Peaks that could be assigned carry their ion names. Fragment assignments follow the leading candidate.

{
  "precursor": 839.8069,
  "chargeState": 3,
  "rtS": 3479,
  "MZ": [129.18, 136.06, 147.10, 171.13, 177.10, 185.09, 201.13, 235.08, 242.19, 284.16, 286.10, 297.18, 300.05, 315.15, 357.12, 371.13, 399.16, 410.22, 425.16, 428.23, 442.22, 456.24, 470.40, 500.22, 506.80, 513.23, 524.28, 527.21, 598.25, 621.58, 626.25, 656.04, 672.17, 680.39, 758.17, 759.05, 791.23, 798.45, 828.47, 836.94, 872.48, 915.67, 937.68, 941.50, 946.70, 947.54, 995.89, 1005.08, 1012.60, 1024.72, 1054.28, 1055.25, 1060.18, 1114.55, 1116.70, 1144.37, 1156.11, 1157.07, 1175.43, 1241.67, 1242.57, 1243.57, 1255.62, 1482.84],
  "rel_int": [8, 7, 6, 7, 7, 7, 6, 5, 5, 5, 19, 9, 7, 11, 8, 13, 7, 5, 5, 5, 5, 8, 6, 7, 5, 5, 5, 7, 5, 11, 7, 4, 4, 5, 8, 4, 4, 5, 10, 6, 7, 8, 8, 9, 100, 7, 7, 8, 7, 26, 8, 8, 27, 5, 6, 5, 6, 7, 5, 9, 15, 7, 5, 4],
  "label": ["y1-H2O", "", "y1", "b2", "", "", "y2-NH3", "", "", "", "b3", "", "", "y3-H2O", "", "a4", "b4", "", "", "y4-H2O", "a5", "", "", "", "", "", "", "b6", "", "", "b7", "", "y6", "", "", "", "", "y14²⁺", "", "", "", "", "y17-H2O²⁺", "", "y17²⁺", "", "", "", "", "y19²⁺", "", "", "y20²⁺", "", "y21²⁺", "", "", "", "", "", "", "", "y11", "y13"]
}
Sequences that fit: {"VADIAGVPAQINIAEVRKPELDAK": "very strong"}
Calculated monoisotopic mass: 2516.3962 Da | Mass error: +1.0 ppm | Intensity explained: 50% | Backbone bonds with an ion: 11 of 23 | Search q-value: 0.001 | Observed mass: 2516.399 Da | Cleavage: one end was not made by the enzyme | Order not fixed by the main ion series: V1-A2, P8-Q10, N12-I13, A14-K18, P19-A23

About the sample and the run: Proteins were cut into peptides with trypsin. For these measurements the instrument was Orbitrap Fusion and fragmentation was done by HCD. Fragments were measured at unit resolution, so match them within 0.5 m/z.